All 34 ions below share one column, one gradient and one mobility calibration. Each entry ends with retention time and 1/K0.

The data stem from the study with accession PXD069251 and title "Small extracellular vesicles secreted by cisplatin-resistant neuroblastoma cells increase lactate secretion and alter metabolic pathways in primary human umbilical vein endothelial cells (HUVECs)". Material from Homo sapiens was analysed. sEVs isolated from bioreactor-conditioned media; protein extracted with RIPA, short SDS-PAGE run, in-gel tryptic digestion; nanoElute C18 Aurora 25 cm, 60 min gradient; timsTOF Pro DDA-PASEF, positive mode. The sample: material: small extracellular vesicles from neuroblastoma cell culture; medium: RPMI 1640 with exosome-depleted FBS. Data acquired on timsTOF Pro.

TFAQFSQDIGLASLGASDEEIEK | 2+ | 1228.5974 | 48.0 min | 1.266
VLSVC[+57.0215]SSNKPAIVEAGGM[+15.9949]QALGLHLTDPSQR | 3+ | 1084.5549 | 35.1 min | 1.232
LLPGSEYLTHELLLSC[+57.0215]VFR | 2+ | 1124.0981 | 53.7 min | 1.328
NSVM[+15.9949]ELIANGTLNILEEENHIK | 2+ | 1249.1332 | 50.9 min | 1.390
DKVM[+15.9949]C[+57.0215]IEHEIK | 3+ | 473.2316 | 14.8 min | 0.776
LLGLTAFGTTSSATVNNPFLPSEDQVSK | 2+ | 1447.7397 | 53.0 min | 1.388
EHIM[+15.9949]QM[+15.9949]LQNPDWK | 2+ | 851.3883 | 20.4 min | 1.037
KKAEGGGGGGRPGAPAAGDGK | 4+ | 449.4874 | 8.0 min | 0.806
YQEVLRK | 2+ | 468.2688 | 15.8 min | 0.812
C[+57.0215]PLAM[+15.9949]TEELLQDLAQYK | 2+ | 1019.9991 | 54.7 min | 1.197
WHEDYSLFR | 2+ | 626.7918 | 29.2 min | 0.922
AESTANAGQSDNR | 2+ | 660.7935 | 8.9 min | 0.923
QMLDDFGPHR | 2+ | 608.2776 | 26.1 min | 0.892
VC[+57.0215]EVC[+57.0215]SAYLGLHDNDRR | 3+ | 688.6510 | 21.4 min | 0.934
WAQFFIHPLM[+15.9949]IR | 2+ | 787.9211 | 44.2 min | 1.090
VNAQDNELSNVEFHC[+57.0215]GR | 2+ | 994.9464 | 23.3 min | 1.139
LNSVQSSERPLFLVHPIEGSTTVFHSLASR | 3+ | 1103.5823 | 40.4 min | 1.100
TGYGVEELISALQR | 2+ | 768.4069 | 50.5 min | 1.048
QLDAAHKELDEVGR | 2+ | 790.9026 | 24.0 min | 1.048
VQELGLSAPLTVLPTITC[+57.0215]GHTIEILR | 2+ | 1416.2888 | 54.4 min | 1.409
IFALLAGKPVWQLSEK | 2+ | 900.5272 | 45.3 min | 1.183
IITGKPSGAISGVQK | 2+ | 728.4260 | 15.7 min | 1.012
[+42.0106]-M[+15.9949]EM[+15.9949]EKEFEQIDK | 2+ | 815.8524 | 24.3 min | 1.053
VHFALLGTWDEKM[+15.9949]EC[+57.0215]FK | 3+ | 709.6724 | 37.2 min | 0.906
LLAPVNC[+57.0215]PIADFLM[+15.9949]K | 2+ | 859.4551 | 49.5 min | 1.102
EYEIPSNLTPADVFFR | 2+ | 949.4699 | 51.5 min | 1.140
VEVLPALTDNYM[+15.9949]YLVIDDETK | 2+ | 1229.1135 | 51.6 min | 1.281
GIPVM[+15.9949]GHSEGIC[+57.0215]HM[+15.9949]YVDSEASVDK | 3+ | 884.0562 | 21.4 min | 0.978
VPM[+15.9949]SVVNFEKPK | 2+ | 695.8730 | 20.4 min | 1.020
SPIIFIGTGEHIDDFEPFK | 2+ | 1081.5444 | 48.5 min | 1.270
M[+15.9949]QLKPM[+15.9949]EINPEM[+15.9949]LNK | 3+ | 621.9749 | 22.1 min | 0.898
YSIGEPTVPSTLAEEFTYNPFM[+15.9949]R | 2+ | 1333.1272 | 54.0 min | 1.380
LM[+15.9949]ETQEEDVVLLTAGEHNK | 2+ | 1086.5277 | 30.4 min | 1.265
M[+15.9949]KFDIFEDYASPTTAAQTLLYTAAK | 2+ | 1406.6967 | 52.5 min | 1.371